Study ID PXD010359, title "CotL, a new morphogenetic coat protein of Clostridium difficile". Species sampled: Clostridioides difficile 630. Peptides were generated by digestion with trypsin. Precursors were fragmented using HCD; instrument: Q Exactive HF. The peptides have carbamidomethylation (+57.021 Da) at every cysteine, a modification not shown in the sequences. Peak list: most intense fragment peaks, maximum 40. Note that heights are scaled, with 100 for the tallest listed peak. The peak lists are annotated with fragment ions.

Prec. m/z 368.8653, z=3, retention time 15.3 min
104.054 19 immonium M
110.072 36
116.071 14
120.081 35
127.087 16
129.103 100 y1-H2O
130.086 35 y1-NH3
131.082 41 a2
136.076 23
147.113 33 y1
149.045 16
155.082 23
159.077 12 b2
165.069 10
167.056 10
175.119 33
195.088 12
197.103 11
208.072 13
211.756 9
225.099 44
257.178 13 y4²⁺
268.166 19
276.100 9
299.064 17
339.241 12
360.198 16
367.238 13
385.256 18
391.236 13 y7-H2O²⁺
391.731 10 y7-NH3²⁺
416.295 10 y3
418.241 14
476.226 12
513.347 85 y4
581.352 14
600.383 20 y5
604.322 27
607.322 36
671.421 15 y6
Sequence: SAM[Oxidation]QASPIRK (near certain)
Mods: oxidation on M3
Elemental formula: C45H81N15O15S
Calculated mass: 1103.5757 Da
Precursor mass error: -1.5 ppm
Intensity explained: 44%
Bond coverage: 6 of 9
From protein: Aminotransferase (aspB, Q18BK6)
Location: 8-17
Peptide ends: one end was not made by the enzyme